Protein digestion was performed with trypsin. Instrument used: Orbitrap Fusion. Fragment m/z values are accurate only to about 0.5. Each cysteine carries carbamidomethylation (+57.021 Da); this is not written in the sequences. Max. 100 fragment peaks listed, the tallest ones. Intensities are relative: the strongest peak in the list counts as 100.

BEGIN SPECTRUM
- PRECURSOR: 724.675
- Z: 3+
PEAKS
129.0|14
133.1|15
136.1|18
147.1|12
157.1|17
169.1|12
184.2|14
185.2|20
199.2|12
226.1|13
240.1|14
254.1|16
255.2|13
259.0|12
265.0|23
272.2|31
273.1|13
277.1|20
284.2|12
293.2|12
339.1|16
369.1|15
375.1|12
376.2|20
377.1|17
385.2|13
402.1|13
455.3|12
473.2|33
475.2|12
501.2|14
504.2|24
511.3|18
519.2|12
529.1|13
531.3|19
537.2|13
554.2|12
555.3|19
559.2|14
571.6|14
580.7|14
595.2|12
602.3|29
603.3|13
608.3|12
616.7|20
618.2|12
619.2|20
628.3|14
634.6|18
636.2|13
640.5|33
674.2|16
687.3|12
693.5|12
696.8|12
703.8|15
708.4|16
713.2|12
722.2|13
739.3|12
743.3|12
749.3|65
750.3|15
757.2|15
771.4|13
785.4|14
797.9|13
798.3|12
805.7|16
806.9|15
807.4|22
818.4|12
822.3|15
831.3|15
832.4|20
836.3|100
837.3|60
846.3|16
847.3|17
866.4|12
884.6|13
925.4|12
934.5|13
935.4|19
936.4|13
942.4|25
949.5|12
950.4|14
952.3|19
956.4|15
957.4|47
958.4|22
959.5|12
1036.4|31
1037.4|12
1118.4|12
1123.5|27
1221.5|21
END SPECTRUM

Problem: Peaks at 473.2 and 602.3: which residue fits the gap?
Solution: The separation is 129.1, consistent with glutamate (E) at residue mass 129.0.

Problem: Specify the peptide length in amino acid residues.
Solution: Residues: 19.

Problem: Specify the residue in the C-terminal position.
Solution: That is arginine (R).

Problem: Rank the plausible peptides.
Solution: EKYESDSLPSSLSFESNPR
P(correct): 99%

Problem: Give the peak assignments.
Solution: 136.1 (immonium Y) | 254.1 (y2-H2O) | 272.2 (y2) | 369.1 (y3-NH3) | 473.2 (y4) | 602.3 (y5) | 603.3 (y5 isotope) | 619.2 (b5-H2O) | 749.3 (y6) | 750.3 (y6 isotope) | 836.3 (y7) | 837.3 (y7 isotope) | 949.5 (y8) | 952.3 (b8) | 1036.4 (y9) | 1037.4 (y9 isotope) | 1118.4 (b10-H2O) | 1123.5 (y10)

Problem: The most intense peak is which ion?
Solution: At m/z 836.3 the ion is y7, which denotes the last 7 residues (SFESNPR), charge 1+.

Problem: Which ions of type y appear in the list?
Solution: y2, y4, y5, y6, y7, y8, y9 and y10.

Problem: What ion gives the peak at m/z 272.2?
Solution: For m/z 272.2, the assignment is y2: the last 2 residues (PR), charge 1+.

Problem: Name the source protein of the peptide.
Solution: Uncharacterized protein (Tery_2720, Q111B8), residues 292 to 310.